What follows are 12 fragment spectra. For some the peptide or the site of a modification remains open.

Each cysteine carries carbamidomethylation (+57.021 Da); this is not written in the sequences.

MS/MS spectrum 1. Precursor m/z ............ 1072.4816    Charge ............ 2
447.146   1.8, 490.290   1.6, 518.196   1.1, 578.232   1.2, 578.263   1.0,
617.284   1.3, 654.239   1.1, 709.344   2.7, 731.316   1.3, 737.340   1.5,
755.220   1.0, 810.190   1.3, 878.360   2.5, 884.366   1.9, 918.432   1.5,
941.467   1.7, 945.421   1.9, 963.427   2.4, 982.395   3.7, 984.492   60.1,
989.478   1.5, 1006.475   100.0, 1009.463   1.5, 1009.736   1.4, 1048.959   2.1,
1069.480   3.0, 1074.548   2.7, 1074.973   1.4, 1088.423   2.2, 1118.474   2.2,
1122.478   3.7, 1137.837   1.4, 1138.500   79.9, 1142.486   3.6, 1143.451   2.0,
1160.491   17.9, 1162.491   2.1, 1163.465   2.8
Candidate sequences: unidentified

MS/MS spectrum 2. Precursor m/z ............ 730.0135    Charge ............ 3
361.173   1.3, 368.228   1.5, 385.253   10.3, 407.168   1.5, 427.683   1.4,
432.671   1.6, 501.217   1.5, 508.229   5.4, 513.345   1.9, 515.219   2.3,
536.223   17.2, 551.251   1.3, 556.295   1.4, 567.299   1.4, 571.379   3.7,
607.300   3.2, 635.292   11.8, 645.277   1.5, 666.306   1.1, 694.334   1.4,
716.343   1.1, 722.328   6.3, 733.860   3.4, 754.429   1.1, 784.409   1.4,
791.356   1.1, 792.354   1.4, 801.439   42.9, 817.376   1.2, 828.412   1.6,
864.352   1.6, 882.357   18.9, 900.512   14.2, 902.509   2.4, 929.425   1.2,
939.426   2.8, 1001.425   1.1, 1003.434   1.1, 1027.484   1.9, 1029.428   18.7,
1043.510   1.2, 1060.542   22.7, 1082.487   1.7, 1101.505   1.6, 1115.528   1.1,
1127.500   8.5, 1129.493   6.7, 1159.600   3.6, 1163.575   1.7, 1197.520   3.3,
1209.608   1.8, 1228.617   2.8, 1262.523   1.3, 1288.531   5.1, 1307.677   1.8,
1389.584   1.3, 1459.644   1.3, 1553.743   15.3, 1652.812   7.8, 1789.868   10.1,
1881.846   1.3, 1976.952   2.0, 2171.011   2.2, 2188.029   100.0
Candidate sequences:
* [Gln->pyro-Glu]-QTWHVSCFVCVACGKPIR: 99%
Modified residues: cyclisation to pyroglutamate on the N-terminus
Chemical formula: C96H146N28O25S3
Precursor error: +0.5 ppm
Order not fixed by the main ion series: Q1-W3, A12-K15, P16-R18
Fragment assignments:
- 368.23: y3-NH3
- 385.25: y3
- 508.23: a4
- 515.22: b8 2+
- 536.22: b4
- 607.30: a5
- 635.29: b5
- 694.33: a6
- 722.33: b6
- 733.86: y12 2+
- 784.41: y7-NH3
- 801.44: y7
- 864.35: b7-H2O
- 882.36: b7
- 900.51: y8
- 1029.43: b8
- 1043.51: y9-NH3
- 1060.54: y9
- 1159.60: y10
- 1288.53: b10
- 1553.74: y13
- 1652.81: y14
- 1789.87: y15
- 2188.03: precursor

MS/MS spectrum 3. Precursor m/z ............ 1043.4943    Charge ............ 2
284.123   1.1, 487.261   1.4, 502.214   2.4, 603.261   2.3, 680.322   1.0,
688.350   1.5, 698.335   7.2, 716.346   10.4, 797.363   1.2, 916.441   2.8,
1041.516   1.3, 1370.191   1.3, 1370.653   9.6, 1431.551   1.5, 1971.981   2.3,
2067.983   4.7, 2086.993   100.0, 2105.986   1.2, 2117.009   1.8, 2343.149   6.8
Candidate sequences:
* DKEETLPLEDGWWGPGTR: 90%
Modified residues: none
Chemical formula: C93H136N24O31
Precursor error: -3.0 ppm
Order not fixed by the main ion series: D1-E4, P7-D10, G11-W13, G14-R18
Fragment assignments:
- 487.26: y5
- 502.21: b4
- 603.26: b5
- 688.35: a6
- 698.34: b6-H2O
- 716.35: b6
- 916.44: y8
- 1370.65: y12

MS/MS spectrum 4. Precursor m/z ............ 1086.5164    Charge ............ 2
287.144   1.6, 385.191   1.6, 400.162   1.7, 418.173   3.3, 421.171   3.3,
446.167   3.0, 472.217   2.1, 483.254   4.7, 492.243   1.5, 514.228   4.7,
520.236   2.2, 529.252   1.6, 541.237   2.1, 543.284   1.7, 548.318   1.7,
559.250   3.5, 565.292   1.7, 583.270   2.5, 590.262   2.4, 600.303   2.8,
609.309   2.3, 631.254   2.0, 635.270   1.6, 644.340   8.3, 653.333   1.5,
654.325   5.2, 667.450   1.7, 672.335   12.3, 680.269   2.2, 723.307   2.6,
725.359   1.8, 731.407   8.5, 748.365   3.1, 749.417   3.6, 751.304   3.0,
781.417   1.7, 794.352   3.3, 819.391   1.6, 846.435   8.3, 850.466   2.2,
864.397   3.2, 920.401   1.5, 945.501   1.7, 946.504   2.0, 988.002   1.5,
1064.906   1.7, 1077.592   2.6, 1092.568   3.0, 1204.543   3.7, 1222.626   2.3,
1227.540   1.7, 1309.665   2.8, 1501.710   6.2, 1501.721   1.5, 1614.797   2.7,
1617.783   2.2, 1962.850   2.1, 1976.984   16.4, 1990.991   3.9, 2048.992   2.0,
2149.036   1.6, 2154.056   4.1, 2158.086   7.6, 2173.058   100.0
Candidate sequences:
* GEAYVCALSEFVDPSSLTAR: 90%
Modified residues: only the fixed ones
Chemical formula: C94H146N24O33S
Precursor error: -1.0 ppm
Order not fixed by the main ion series: G1-Y4, S9-E10, P14-R20
Fragment assignments:
- 421.17: b4
- 492.24: a5
- 520.24: b5
- 680.27: b6
- 731.41: y7
- 751.30: b7
- 846.44: y8
- 864.40: b8
- 945.50: y9
- 946.50: y9 iso1
- 1092.57: y10
- 1227.54: b11

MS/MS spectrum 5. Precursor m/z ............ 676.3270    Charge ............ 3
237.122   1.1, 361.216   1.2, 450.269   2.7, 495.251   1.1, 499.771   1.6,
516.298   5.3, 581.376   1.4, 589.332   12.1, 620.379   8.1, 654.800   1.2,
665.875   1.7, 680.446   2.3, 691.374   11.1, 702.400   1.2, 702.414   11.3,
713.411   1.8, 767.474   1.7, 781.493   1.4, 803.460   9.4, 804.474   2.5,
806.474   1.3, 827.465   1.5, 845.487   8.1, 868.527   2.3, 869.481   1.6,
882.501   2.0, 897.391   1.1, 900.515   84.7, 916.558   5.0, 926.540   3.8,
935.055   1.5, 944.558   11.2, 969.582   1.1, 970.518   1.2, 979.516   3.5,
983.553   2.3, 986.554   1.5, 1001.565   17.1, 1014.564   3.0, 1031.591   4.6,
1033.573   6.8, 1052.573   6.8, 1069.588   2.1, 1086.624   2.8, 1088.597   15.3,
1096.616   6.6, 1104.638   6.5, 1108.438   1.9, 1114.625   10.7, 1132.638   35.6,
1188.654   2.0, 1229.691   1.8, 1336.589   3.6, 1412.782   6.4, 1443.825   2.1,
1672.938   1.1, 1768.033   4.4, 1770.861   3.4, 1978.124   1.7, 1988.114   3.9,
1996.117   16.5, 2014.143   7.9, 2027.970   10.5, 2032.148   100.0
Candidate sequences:
* AWGPHCEKCPLPGTAAFK: 60%
Fragment assignments:
- 691.37: y7
- 804.47: y8
- 1108.44: b9-H2O
- 1336.59: b11

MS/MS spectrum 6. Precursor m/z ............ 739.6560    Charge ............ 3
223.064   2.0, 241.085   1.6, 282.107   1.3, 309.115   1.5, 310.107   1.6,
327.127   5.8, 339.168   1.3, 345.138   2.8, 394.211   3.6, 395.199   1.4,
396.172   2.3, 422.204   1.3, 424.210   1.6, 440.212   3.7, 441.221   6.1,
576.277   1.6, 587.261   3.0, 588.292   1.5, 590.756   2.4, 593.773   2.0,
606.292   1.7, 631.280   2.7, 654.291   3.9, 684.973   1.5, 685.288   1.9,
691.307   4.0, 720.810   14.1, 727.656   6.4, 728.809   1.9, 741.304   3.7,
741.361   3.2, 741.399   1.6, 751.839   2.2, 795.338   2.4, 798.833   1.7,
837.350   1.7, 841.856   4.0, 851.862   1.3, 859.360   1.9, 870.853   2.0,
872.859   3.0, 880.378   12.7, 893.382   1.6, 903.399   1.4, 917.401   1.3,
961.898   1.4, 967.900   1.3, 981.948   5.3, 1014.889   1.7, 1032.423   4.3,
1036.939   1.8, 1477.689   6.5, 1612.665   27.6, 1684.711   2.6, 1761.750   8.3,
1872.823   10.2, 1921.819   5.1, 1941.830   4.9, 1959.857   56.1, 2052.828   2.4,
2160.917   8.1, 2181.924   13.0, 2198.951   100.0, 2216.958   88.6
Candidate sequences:
* EQSIFGDHRDEEEETHMK: 90%
Modified residues: none
Chemical formula: C91H137N27O36S
Precursor error: +1.0 ppm
Order not fixed by the main ion series: E1-Q2, G6-D7, H8-D10, E12-K18
Fragment assignments:
- 241.09: b2-NH3
- 327.13: b3-H2O
- 345.14: b3
- 440.21: b4-H2O
- 720.81: y11 2+
- 880.38: y14 2+
- 903.40: y7
- 961.90: b16-NH3 2+
- 1032.42: y8
- 1612.67: y13
- 1872.82: y15
- 1921.82: b16-H2O
- 1941.83: y16-H2O
- 1959.86: y16
- 2052.83: b17-H2O
- 2216.96: precursor

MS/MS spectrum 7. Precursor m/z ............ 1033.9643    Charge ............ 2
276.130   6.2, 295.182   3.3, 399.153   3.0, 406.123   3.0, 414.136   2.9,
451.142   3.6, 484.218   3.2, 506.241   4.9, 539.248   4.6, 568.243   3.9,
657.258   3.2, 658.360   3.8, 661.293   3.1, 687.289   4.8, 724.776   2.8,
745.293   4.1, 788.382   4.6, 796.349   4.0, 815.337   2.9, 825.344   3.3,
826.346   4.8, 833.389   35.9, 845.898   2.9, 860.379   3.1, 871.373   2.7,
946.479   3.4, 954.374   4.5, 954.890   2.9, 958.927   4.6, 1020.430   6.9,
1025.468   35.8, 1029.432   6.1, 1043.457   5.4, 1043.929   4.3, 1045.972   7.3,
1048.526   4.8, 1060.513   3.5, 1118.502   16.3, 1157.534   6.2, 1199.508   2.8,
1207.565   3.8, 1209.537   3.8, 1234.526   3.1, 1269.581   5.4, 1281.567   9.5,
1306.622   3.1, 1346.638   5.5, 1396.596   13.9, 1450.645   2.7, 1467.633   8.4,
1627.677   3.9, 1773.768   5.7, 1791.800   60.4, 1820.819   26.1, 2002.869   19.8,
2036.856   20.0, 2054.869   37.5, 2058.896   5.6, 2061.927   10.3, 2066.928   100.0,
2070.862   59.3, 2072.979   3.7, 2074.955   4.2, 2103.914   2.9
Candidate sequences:
* QFPEDGSVCTLPTEETEK: 90%
Modified residues: only the fixed ones
Chemical formula: C87H135N21O35S
Precursor error: -0.5 ppm
Order not fixed by the main ion series: Q1-F2, P3-D5, G6-S7, C9-T10, P12-E14, E15-T16, E17-K18
Fragment assignments:
- 276.13: b2
- 399.15: int(PEDG)
- 484.22: b4-H2O
- 506.24: y4
- 657.26: b6-NH3
- 687.29: int(PTEETE)
- 833.39: y7
- 860.38: b8
- 946.48: y8
- 1025.47: precursor-NH3 2+
- 1207.57: y10
- 1234.53: b11
- 1306.62: y11
- 1450.65: y13
- 1773.77: b16-H2O
- 1791.80: b16
- 2066.93: precursor

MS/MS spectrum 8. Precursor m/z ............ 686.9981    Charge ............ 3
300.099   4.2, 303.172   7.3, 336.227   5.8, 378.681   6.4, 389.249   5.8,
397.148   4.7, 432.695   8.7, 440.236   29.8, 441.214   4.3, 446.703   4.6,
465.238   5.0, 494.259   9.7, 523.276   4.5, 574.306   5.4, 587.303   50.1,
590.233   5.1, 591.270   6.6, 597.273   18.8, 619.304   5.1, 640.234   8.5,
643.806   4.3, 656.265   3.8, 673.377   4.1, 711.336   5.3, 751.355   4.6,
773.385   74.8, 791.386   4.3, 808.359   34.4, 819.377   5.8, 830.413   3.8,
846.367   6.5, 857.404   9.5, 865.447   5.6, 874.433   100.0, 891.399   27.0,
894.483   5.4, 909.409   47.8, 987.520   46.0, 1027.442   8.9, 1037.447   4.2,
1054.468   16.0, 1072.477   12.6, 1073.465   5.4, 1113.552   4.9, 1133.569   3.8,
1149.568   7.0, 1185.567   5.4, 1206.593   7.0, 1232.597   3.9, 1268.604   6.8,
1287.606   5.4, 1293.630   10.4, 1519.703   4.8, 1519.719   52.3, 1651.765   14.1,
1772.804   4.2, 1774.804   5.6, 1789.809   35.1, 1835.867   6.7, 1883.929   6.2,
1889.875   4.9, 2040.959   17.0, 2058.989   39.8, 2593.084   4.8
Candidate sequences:
* LSPEGKDFLSHCLESDPK: 60%
Fragment assignments:
- 494.26: b9 2+
- 857.40: b8-NH3
- 874.43: b8
- 987.52: b9
- 1054.47: y9-H2O
- 1072.48: y9
- 1185.57: y10
- 2058.99: precursor

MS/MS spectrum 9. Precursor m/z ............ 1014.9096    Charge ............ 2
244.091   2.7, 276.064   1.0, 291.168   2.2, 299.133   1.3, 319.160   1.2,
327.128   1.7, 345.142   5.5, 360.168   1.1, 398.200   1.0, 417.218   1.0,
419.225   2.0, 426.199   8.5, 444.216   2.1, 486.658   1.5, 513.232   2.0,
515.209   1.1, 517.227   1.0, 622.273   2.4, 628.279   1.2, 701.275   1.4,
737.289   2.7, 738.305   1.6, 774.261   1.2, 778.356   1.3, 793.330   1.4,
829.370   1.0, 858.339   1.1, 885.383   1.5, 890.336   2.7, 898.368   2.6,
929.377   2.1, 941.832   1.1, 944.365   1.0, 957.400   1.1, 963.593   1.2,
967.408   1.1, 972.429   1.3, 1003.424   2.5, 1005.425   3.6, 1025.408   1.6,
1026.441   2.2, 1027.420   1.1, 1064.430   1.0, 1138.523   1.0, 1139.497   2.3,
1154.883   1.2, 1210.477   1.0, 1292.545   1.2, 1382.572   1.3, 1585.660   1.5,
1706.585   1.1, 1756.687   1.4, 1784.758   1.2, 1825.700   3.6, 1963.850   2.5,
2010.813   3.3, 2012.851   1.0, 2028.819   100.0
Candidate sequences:
* GEFKCDPHEATCYDDGK: 90%
Modified residues: only the fixed ones
Chemical formula: C84H121N23O32S2
Precursor error: +2.8 ppm
Order not fixed by the main ion series: G1-C5, P7-E9, T11-D15, G16-K17
Fragment assignments:
- 622.27: b5
- 858.34: y7
- 929.38: y8
- 1292.55: y11
- 1825.70: b15
- 2028.82: precursor

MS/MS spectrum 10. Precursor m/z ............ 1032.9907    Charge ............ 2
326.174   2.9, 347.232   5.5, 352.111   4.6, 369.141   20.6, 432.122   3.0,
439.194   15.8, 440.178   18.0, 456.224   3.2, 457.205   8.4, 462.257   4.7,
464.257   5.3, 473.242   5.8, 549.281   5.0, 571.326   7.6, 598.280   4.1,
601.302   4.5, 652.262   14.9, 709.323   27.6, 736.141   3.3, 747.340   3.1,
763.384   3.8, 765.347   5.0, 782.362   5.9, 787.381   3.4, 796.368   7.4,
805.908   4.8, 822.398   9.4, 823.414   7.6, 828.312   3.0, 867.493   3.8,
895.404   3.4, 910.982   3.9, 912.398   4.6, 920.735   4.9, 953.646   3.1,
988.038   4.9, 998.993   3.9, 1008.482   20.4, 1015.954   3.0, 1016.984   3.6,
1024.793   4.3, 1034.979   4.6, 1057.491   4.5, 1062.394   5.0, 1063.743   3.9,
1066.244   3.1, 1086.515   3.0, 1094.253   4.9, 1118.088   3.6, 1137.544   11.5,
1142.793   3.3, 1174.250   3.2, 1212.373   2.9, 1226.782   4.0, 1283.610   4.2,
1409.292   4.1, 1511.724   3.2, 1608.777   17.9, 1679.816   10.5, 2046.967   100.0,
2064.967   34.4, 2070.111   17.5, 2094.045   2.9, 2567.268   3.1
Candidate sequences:
* QQEAPDLFQWLCSDSLK: 99%
Modified residues: only the fixed ones
Chemical formula: C91H137N23O30S
Precursor error: +2.2 ppm
Order not fixed by the main ion series: Q1-E3, D6-L7, F8-Q9, S15-K17
Fragment assignments:
- 326.17: int(PDL)
- 347.23: y3
- 369.14: b3-NH3
- 439.19: b4-H2O
- 440.18: b4-NH3
- 457.21: b4
- 462.26: y4
- 473.24: int(PDLF)
- 549.28: y5
- 601.30: int(PDLFQ)
- 652.26: b6-NH3
- 709.32: y6
- 765.35: b7-NH3
- 782.36: b7
- 787.38: int(PDLFQW)
- 796.37: y13-NH3 2+
- 822.40: y7
- 912.40: b8-NH3
- 1008.48: y8
- 1057.49: b9
- 1283.61: y10
- 1511.72: y12
- 1608.78: y13
- 1679.82: y14
- 2064.97: precursor

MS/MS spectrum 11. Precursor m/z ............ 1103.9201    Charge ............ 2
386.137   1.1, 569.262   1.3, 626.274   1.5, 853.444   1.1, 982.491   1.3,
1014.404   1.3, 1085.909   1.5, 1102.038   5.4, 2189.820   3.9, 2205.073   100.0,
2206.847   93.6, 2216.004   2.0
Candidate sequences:
* LCNGVQDCMDGSDEGPHCR: 60%
Fragment assignments:
- 569.26: y4
- 626.27: y5
- 1014.40: y9
- 2206.85: precursor

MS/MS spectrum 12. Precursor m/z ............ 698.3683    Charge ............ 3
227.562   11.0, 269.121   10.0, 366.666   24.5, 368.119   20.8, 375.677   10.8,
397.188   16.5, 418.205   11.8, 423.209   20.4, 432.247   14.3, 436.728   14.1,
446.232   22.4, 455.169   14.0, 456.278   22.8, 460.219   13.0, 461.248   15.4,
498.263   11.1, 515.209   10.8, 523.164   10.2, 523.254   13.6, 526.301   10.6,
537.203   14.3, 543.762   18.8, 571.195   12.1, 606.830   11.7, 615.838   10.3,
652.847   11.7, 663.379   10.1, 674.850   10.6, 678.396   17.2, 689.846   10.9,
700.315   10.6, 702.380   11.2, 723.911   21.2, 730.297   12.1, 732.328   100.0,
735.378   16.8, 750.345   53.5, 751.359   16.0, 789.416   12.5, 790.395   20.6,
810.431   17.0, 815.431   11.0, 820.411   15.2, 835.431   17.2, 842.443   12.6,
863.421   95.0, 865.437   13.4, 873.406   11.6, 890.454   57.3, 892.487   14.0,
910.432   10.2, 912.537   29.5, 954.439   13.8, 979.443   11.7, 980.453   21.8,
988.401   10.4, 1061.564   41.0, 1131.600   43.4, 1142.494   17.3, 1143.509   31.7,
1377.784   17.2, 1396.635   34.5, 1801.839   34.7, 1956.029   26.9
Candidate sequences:
* HDDPALTLVAGLTSNKPTDK: 90%
Modified residues: none
Chemical formula: C90H149N25O32
Precursor error: +1.4 ppm
Order not fixed by the main ion series: P4-T7, A10-L12, N15-K20
Fragment assignments:
- 366.67: b7-H2O 2+
- 368.12: b3
- 375.68: b7 2+
- 423.21: b8-H2O 2+
- 436.73: y8-H2O 2+
- 606.83: y12-H2O 2+
- 615.84: y12 2+
- 652.85: b13 2+
- 663.38: y13-H2O 2+
- 702.38: y6
- 732.33: b7-H2O
- 750.35: b7
- 789.42: y7
- 835.43: a8
- 863.42: b8
- 890.45: y8
- 1131.60: y11
- 1956.03: y19

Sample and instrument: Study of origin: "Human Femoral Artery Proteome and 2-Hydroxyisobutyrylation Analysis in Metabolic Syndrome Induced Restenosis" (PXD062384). The sample was sourced from Homo sapiens. For digestion, trypsin was used. Spectra from timsTOF Pro. Fragment peaks have been charge-reduced to 1+ wherever their charge could be determined.